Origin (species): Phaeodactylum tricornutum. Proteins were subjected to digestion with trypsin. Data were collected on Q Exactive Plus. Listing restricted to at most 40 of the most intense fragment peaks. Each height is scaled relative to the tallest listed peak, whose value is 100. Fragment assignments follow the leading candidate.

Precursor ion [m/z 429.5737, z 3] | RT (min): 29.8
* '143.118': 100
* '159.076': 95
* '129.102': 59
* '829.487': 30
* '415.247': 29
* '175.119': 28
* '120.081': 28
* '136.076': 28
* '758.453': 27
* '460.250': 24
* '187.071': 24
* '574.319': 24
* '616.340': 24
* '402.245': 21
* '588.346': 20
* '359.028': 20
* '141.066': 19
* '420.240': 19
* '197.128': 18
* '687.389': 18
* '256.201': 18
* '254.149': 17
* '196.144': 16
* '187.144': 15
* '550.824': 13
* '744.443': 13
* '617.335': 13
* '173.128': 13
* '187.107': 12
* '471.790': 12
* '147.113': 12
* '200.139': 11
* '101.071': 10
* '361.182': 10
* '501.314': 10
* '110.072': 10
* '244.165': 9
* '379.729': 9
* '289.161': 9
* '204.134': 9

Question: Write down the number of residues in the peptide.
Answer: It has 12 residues.

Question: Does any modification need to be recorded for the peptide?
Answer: Reportable modification: yes; carbamidomethylation on E11.

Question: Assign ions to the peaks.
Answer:
175.119: y1 +R
361.182: y2 +E(cam)
460.250: y3 +V
588.346: y4 +K
758.453: y6 +GL
379.729: y6 2+
829.487: y7 +A
415.247: y7 2+
471.790: y8 2+ +I
550.824: y10 2+ +GT
187.071: b2 +DA
159.076: a2

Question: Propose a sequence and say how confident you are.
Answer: DAGTIAGLKVE(cam)R
How sure: 0.90